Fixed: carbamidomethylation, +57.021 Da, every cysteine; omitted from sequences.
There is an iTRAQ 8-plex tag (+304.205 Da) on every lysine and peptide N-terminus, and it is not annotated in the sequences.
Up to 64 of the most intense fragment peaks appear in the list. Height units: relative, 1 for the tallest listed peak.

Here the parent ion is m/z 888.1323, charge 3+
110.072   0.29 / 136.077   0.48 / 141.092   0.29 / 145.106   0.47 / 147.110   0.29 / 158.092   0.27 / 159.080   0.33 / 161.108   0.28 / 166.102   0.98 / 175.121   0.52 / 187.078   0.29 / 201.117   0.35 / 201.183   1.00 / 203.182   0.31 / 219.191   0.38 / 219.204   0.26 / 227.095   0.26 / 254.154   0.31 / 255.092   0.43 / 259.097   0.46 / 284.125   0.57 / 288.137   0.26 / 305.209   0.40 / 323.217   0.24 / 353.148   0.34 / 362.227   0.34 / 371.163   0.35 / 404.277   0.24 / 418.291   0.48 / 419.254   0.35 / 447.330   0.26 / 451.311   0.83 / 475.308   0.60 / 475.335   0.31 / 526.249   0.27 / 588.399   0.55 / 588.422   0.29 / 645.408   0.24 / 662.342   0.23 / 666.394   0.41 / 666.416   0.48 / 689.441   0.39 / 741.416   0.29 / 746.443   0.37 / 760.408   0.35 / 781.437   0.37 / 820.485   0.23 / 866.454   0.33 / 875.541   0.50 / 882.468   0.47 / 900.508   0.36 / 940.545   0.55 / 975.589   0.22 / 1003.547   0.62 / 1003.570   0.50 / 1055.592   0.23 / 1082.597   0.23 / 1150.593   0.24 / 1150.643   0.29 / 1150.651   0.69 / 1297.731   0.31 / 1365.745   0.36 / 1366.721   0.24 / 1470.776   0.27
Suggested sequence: GLITGEQFFPADSLTDSQK 99%
Mods: only the fixed ones; Formula: C105[13C]14H188N28[15N]2O38; Mass error: -13.5 ppm; Matched intensity: 19%; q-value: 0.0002; Observed mass: 2661.375 Da; Residues the ladder does not order: G1-I3, G5-Q7, P10-D12, S13-L14, S17-Q18
Assigned peaks:
110.072   0.29 <?> / 136.077   0.48 <?> / 141.092   0.29 <?> / 145.106   0.47 <?> / 147.110   0.29 <?> / 158.092   0.27 <?> / 159.080   0.33 <?> / 161.108   0.28 <?> / 166.102   0.98 <?> / 175.121   0.52 <?> / 187.078   0.29 <?> / 201.117   0.35 <?> / 201.183   1.00 <?> / 203.182   0.31 <?> / 219.191   0.38 <?> / 219.204   0.26 <?> / 227.095   0.26 <?> / 254.154   0.31 <?> / 255.092   0.43 <?> / 259.097   0.46 <?> / 284.125   0.57 <?> / 288.137   0.26 <?> / 305.209   0.40 <?> / 323.217   0.24 <?> / 353.148   0.34 <?> / 362.227   0.34 <?> / 371.163   0.35 <?> / 404.277   0.24 <?> / 418.291   0.48 <?> / 419.254   0.35 <?> / 447.330   0.26 <a2> / 451.311   0.83 <y1> / 475.308   0.60 <?> / 475.335   0.31 <?> / 526.249   0.27 <?> / 588.399   0.55 <b3> / 588.422   0.29 <?> / 645.408   0.24 <?> / 662.342   0.23 <?> / 666.394   0.41 <?> / 666.416   0.48 <y3> / 689.441   0.39 <b4> / 741.416   0.29 <?> / 746.443   0.37 <?> / 760.408   0.35 <?> / 781.437   0.37 <y4> / 820.485   0.23 <?> / 866.454   0.33 <?> / 875.541   0.50 <?> / 882.468   0.47 <y5> / 900.508   0.36 <?> / 940.545   0.55 <?> / 975.589   0.22 <?> / 1003.547   0.62 <?> / 1003.570   0.50 <b7> / 1055.592   0.23 <?> / 1082.597   0.23 <y7> / 1150.593   0.24 <?> / 1150.643   0.29 <b8> / 1150.651   0.69 <?> / 1297.731   0.31 <b9> / 1365.745   0.36 <?> / 1366.721   0.24 <?> / 1470.776   0.27 <?>

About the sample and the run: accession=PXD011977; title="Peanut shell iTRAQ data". Sample organism: Arachis hypogaea. The sample was digested using trypsin. Data were collected on TripleTOF 5600.